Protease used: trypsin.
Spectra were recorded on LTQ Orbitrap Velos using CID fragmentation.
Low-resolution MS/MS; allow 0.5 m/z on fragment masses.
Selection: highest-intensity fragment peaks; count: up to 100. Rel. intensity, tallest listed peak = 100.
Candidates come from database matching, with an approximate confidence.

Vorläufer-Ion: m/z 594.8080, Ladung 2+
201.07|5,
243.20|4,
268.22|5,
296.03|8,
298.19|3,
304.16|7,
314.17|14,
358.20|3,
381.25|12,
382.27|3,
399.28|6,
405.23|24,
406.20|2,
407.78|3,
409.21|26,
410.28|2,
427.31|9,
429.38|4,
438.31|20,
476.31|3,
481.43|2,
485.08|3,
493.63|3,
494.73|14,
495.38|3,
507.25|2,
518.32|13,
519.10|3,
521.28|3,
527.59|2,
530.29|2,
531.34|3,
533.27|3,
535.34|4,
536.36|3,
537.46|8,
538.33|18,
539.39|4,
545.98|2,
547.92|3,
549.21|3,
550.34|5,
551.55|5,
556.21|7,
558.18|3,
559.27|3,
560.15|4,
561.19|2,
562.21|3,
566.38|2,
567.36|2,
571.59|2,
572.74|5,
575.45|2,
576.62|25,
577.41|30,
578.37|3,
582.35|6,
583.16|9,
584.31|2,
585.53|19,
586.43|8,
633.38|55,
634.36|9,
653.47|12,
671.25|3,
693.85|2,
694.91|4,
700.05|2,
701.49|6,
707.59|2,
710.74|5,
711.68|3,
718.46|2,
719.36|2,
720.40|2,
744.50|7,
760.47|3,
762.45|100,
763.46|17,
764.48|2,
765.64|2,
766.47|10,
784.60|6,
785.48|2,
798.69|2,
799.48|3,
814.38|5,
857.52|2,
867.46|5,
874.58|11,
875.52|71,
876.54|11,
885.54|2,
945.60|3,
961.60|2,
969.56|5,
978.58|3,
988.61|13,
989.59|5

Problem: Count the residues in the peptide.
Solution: The peptide has 10 residues.

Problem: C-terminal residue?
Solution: Residue: arginine (R).

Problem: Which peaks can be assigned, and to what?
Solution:
762.45  y6
875.52  y7
633.38  y5
409.21  b4-H2O
405.23  y3
438.31  y7++
538.33  b5-H2O
763.46  y6 iso1
494.73  y8++
314.17  b3
518.32  y4
988.61  y8
876.54  y7 iso1
766.47  b7-H2O
634.36  y5 iso1
427.31  b4
304.16  y2
399.28  a4
867.46  b8-H2O
201.07  b2
989.59  y8 iso1
539.39  b5-H2O iso1
410.28  b4-H2O iso1
406.20  y3 iso1
885.54  b8

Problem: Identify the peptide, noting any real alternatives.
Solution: EAIIEDLTER, 0.99

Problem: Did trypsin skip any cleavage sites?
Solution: No site was missed.

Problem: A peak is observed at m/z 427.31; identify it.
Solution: Assignment for m/z 427.31: b4, i.e. the first 4 residues (EAII), charge 1+.

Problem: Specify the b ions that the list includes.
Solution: b2, b3, b4 and b8.